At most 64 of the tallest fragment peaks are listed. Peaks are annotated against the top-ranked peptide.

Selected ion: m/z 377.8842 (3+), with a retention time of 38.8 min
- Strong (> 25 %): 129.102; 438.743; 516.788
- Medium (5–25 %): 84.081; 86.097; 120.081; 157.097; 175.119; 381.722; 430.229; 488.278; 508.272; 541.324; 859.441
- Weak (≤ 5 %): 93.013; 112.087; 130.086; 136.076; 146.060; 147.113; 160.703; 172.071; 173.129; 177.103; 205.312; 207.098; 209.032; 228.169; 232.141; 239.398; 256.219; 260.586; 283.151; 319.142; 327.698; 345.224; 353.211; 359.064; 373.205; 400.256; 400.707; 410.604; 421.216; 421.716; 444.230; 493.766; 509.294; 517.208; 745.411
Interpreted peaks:
86.097 imm L/I
112.087 imm R-NH3
120.081 imm F
129.102 a2
157.097 b2
172.071 internal NG
175.119 y1
228.169 a3
232.141 y2
319.142 internal NGF
345.224 y3
353.211 y6^2+
373.205 y7-NH3^2+
381.722 y7^2+
430.229 y8-NH3^2+
438.743 y8^2+
488.278 y9^2+
508.272 y10-NH3^2+
516.788 y10^2+
541.324 y5-NH3
745.411 y7-NH3
Leading candidate: VGVNGFGRIGR
Estimated confidence: 99%
Elemental formula: C49H82N18O13 | Matched intensity: 78% | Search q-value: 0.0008 | Measured neutral mass: 1130.631 Da

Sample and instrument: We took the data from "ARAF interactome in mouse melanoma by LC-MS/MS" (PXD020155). The analysed material came from Mus musculus. Sample details: strain: NRAS-mutated mouse melanoma cells; material: cultured melanoma cells; medium: HAM F-12 with 10% fetal bovine serum; extract: anti-ARAF immunoprecipitation, on-bead tryptic digest. The protease used was trypsin. Precursors were fragmented using HCD; instrument: Q Exactive HF-X.